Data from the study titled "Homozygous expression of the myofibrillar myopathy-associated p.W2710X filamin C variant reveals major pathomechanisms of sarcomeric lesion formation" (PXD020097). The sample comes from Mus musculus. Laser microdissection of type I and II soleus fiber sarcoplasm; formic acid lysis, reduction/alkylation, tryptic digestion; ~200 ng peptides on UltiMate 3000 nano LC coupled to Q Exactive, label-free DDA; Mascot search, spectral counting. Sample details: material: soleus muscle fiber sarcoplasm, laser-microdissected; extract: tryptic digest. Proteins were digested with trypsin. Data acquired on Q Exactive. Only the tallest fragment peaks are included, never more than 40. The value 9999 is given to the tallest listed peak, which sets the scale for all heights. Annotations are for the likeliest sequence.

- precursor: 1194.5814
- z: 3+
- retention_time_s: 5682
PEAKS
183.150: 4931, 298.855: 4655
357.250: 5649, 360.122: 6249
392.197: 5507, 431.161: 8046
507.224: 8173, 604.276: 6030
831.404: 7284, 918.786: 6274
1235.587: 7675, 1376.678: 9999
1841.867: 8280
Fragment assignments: [(357.250, "y(3)"), (1841.867, "y(17)"), (1235.587, "y(23)^2"), (831.404, "b(7)"), (360.122, "internal PM[+15.9949]D"), (392.197, "internal PFF"), (431.161, "internal APM[+15.9949]D"), (507.224, "internal PFFD"), (604.276, "internal PPFFD")]
Proposed sequence: NPPFFDIPLAPM[+15.9949]DAVVGESADLEC[+57.0215]HVTGTQPIK - 60% or something else - 40%
Precursor neutral mass: 3580.722 Da